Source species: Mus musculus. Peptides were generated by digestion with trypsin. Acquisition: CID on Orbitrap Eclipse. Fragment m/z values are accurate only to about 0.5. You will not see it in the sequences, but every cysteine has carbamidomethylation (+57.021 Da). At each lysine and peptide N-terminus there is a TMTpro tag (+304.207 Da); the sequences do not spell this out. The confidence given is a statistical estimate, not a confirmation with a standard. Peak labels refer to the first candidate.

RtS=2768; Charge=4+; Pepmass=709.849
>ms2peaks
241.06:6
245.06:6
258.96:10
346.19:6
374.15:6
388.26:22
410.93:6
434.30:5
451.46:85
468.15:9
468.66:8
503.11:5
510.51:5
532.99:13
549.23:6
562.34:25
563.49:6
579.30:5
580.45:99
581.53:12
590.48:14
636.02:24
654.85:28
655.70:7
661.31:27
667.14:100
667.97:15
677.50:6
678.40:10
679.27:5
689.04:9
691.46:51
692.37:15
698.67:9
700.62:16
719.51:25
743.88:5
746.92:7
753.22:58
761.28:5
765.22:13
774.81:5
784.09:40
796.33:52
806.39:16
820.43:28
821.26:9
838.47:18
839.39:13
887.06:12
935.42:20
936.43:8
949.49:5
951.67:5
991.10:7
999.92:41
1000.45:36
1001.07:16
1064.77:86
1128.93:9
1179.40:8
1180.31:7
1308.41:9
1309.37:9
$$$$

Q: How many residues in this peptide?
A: The peptide is 15 residues long.

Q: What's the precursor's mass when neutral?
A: First m/z − 1.00728, then × 4: 2835.367 Da.

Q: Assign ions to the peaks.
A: 451.46 y1+, 510.51 y7+++, 532.99 b6++, 549.23 b2+, 562.34 y2-H2O+, 563.49 y2-H2O+ iso1, 580.45 y2+, 581.53 y2+ iso1, 590.48 b7++, 636.02 y5++, 654.85 b8++, 678.40 b3+, 679.27 b3+ iso1, 691.46 y3-H2O+, 692.37 y3-H2O+ iso1, 700.62 y6++, 719.51 b9++, 765.22 y7++, 774.81 b10-H2O++, 784.09 b10++, 806.39 b4+, 820.43 y4-H2O+ or y8-H2O++, 838.47 y4+, 887.06 y9++, 935.42 b5+, 936.43 b5+ iso1, 951.67 y10++, 991.10 b11-H2O++, 999.92 b11++, 1064.77 b12++, 1128.93 b13++, 1179.40 b7+, 1180.31 b7+ iso1

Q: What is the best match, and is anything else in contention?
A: EDEQEEDEEEKEEEK, firm, 99%

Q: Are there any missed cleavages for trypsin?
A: Yes: after K11 (1 in all).

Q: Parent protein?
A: Cyclic nucleotide-gated channel beta-1 (Cngb1, E1AZ71), residues 382 to 396.